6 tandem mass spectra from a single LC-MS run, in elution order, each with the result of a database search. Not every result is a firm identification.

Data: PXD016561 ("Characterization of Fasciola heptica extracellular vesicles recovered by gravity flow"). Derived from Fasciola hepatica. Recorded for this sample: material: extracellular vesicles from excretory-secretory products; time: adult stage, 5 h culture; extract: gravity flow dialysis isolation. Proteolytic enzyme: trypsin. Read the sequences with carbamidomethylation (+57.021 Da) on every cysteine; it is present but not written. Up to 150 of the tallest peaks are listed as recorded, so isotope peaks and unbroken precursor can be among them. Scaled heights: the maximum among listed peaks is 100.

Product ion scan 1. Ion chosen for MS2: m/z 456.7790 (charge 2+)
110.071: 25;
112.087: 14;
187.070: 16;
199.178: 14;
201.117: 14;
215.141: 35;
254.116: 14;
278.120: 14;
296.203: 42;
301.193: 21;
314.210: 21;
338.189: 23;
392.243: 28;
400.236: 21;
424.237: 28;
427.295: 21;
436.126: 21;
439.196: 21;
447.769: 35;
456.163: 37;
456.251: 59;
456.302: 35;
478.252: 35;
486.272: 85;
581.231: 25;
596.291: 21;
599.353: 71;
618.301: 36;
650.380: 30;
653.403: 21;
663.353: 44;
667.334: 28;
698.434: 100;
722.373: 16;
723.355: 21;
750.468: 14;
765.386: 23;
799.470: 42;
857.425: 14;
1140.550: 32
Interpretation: unassigned
Precursor neutral mass: 911.543 Da

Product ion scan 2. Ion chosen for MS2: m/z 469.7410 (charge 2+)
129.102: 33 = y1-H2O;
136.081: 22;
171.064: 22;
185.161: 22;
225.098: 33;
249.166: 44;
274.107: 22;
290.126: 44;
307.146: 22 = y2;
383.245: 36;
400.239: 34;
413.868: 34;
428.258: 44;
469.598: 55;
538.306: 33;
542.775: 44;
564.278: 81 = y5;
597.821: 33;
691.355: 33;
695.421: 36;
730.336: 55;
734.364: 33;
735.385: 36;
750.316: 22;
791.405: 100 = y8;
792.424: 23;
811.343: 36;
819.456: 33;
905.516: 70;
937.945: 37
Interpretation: FGGLSGLCK (likely, 65%); else something else (long shot, 35%)
Precursor neutral mass: 937.467 Da

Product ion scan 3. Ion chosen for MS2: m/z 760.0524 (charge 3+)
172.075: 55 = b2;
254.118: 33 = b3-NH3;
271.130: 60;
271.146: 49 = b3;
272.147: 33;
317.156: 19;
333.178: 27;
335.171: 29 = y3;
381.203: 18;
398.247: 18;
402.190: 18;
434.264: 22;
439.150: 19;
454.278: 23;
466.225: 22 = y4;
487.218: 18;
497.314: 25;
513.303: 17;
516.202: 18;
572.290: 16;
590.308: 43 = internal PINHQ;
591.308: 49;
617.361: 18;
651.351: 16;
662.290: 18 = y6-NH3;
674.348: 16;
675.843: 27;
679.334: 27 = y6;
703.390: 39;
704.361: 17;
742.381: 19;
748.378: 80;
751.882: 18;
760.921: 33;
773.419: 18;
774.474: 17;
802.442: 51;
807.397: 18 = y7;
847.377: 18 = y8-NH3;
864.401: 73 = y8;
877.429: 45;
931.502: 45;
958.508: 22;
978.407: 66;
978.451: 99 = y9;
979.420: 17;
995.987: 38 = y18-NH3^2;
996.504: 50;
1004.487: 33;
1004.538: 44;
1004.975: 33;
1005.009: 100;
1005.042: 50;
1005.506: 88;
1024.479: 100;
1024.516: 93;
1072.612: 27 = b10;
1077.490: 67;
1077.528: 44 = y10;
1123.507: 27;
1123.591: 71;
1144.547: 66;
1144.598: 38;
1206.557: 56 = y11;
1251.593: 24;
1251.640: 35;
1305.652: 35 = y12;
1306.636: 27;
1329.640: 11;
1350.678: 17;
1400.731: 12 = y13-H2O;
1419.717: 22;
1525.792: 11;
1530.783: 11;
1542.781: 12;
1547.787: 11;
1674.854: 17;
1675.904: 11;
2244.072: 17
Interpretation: NGVPINHQIVEVNGQNVMGMK (very likely, 90%)
Organism: Fasciola hepatica
Precursor neutral mass: 2277.135 Da
Residues whose order the peaks leave open: N1-G2, P4-I9, N16-V17, G19-K21

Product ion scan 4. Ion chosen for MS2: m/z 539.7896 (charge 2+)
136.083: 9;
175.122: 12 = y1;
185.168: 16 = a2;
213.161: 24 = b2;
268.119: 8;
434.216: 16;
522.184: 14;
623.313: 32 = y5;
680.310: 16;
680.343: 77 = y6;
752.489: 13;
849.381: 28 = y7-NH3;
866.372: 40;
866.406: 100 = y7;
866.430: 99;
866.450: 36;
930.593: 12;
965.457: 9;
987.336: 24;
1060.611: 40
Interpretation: IVWGSFVDR (very likely, 85%); else something else (long shot, 15%)
Organism: Fasciola hepatica
Precursor neutral mass: 1077.565 Da
Residues whose order the peaks leave open: I1-V2, S5-D8

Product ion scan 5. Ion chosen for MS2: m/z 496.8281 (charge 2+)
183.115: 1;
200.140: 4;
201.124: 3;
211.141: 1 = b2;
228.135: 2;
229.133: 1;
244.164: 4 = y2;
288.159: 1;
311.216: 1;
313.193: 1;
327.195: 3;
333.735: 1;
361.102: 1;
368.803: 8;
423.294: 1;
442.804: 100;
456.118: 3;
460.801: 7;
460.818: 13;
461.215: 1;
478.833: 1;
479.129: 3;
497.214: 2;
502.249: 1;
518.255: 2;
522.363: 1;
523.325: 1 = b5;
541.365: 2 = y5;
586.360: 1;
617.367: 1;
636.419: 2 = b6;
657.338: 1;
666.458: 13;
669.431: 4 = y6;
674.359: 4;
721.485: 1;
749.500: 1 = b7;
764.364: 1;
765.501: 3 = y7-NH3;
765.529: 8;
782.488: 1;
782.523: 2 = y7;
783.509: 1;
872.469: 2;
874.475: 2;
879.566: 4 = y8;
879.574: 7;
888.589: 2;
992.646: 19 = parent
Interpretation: LPLQALIPK (very likely, 90%)
Organism: Fasciola hepatica
Precursor neutral mass: 991.642 Da
Residues whose order the peaks leave open: P8-K9

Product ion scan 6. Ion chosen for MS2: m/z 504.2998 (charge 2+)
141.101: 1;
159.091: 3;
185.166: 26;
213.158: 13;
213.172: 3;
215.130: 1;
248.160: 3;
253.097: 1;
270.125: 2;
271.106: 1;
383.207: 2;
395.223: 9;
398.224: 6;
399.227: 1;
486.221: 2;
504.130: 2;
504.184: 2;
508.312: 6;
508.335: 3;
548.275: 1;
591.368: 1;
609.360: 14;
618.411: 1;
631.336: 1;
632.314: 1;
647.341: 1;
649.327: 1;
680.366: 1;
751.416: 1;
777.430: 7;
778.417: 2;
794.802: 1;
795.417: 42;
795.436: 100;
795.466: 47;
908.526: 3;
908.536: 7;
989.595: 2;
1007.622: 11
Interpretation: none found
Precursor neutral mass: 1006.585 Da